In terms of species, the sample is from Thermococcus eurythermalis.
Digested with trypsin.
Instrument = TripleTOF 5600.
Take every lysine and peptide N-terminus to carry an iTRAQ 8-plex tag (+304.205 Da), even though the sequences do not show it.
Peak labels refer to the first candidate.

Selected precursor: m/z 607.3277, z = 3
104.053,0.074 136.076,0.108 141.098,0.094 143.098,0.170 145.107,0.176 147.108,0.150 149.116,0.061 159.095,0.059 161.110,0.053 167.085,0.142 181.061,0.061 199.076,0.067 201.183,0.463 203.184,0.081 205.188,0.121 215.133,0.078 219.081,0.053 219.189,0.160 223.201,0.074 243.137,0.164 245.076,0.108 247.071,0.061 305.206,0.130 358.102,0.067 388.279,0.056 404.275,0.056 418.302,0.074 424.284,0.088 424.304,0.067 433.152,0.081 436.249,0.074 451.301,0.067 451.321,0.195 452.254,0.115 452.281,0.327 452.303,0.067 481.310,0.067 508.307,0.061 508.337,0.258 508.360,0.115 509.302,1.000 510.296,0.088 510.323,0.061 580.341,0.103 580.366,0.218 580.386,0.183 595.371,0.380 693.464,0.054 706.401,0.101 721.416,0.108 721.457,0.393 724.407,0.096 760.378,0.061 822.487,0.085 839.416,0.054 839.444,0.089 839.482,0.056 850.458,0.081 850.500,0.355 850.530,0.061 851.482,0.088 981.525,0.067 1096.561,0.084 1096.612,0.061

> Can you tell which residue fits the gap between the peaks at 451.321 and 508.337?
Gap of 57.016 observed, consistent with residue mass 57.021 for glycine (G).

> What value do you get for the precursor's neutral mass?
(m/z − 1.00728) × 3 = 1818.961 Da.

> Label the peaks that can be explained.
451.321,y_1 +K
508.337,y_2 +G
595.371,y_3 +S
724.407,y_4 +E
839.444,y_5 +D
452.281,b_1 +F
509.302,b_2 +G
721.457,b_4 +VL
850.500,b_5 +E
981.525,b_6 +M
1096.561,b_7 +D
706.401,y_4-H2O
424.284,a_1
481.310,a_2
580.366,a_3
693.464,a_4
219.081,int(MD-CO)
243.137,int(LE)
245.076,int(DE)
247.071,int(MD)
104.053,immonium M

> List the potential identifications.
FGVLEMDESGK
How sure: 99%